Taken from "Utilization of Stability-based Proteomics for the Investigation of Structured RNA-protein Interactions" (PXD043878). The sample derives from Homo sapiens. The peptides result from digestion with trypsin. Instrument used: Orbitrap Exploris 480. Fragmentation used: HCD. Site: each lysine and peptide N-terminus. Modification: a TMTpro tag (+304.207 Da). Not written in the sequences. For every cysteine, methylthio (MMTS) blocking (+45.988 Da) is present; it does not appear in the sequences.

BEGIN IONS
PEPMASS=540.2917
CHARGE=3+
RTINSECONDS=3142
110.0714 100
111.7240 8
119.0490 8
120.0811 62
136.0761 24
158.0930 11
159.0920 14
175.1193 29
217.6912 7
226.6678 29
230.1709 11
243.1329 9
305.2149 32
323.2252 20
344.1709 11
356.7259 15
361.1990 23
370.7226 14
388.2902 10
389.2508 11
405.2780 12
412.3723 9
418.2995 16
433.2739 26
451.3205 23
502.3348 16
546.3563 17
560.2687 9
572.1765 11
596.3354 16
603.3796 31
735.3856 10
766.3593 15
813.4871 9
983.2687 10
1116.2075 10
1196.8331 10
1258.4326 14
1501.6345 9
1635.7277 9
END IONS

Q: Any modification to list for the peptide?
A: None.

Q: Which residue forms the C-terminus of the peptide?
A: Arginine (R)

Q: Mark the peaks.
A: 175.12 y1+ +R; 389.25 y3+ +TI; 502.33 y4+ +L; 766.36 y6+ +CD; 433.27 b1+ +Q; 546.36 b2+ +L; 603.38 b3+ +G; 370.72 b4++ +H; 158.09 y1-NH3+; 405.28 a1+; 110.07 imm(H); 305.21 cleaved tag

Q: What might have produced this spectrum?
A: QLGHLCDLTIR (secure)